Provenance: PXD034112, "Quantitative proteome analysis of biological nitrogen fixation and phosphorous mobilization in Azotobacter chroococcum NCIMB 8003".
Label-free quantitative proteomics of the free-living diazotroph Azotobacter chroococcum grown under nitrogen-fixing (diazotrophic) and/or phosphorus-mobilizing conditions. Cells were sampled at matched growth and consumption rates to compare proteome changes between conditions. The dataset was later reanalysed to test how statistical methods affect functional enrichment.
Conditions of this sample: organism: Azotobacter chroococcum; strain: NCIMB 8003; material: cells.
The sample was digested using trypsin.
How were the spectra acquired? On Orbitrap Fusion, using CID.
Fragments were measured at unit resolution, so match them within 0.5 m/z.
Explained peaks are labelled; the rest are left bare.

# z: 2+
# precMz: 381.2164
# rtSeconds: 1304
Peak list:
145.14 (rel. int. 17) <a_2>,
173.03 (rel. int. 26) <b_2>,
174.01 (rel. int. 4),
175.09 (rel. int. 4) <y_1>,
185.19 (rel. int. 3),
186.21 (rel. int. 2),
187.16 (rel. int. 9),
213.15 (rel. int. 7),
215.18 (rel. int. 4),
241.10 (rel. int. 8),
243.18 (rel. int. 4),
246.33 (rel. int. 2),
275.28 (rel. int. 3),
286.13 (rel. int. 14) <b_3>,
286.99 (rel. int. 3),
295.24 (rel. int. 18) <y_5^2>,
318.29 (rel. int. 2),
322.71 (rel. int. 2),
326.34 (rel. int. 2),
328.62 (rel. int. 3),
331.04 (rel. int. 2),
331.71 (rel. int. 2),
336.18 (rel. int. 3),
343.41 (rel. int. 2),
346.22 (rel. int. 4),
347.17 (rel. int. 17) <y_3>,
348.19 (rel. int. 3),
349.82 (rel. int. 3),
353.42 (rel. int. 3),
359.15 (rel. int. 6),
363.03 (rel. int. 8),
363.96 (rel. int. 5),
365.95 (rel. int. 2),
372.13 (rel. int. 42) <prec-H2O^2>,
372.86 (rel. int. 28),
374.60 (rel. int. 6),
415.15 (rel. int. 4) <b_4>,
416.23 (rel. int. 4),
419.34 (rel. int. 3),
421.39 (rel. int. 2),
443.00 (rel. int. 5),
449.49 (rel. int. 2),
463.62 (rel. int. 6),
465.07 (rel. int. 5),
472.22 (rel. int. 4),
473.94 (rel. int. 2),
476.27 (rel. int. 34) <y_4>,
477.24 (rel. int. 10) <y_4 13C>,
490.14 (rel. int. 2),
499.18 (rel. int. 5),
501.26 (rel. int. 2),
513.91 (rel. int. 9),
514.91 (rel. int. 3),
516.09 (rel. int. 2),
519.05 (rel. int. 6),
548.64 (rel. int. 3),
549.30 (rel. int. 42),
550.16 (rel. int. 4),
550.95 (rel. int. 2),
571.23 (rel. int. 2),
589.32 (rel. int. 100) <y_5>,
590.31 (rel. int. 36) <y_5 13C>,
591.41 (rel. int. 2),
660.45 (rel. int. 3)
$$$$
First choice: TAIETAR (tentative) or TALETAR (tentative)